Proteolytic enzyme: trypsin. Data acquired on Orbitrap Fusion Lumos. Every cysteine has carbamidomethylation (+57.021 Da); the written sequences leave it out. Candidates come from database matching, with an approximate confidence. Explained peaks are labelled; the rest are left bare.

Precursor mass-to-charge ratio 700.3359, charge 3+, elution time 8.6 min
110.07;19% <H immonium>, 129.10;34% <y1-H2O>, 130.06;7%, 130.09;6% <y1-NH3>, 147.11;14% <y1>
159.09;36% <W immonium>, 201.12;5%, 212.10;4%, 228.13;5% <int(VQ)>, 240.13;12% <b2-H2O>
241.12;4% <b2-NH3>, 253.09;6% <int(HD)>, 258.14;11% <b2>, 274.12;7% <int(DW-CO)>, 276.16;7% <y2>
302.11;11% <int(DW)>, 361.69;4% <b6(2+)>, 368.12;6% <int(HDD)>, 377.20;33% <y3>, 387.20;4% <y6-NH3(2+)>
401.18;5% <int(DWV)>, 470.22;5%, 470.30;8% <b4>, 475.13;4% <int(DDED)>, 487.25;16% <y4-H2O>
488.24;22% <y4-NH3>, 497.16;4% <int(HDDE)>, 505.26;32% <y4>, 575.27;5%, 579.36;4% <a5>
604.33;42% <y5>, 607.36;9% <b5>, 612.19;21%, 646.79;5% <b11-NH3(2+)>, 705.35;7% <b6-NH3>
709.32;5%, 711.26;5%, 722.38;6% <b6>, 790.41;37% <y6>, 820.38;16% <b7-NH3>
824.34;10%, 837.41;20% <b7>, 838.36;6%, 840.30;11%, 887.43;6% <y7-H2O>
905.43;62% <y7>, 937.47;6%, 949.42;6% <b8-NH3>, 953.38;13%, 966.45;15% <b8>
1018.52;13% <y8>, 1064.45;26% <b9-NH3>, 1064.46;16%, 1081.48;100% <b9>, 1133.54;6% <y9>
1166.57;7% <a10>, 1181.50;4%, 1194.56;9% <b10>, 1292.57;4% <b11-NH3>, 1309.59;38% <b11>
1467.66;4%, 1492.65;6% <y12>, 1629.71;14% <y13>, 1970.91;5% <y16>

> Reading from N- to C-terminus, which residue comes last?
Lysine, K.

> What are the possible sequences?
KELVHDDEDIDWVQTEK
Conf.: very high

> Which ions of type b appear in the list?
b2, b4, b5, b6, b7, b8, b9, b10 and b11.

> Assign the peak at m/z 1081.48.
Ion: b9. m/z: 1081.48. Corresponds to the first 9 residues (KELVHDDED), charge 1+.